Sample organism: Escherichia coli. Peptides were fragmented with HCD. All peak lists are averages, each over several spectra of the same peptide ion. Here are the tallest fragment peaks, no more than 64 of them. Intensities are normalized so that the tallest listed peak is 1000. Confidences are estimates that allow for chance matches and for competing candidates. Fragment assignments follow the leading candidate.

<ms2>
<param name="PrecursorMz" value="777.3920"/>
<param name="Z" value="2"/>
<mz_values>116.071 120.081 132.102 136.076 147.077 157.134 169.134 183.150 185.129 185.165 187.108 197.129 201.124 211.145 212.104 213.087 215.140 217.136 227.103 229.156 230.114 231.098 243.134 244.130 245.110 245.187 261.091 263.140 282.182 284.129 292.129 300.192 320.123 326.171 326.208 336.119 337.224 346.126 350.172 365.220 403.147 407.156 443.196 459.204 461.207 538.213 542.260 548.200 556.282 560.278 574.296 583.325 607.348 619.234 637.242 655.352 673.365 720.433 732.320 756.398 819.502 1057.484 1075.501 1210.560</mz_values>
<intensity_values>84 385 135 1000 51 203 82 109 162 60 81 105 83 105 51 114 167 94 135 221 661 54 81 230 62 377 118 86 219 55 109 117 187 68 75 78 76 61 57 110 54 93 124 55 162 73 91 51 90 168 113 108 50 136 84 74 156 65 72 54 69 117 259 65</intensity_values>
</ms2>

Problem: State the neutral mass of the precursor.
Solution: 1552.769 Da, the result of (m/z minus 1.00728) times 2.

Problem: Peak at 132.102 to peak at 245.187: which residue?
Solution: The gap equals 113.085 and corresponds to leucine or isoleucine (L/I), which has a residue mass of 113.084.

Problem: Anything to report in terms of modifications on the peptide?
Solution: No reportable modification.

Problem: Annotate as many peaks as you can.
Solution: 132.102 = y1, 245.187 = y2, 187.108 = b2, 300.192 = b3, 560.278 = b5, 673.365 = b6, 1075.501 = b10, 282.182 = b3-H2O, 542.260 = b5-H2O, 655.352 = b6-H2O, 756.398 = b7-H2O, 1057.484 = b10-H2O, 292.129 = int GYA, 336.119 = int DGY, 346.126 = int TED, 403.147 = int TEDG, 407.156 = int DGYA, 459.204 = int ITED, 461.207 = int SLME, 136.076 = Imm-Y

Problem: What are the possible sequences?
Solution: VSLMEITEDGYAIL
P(correct): 99%

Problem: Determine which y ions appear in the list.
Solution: y1 and y2.

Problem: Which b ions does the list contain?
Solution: b2, b3, b5, b6 and b10.

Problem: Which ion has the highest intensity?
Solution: m/z: 136.076 | Ion: Imm-Y | Description: the immonium ion of tyrosine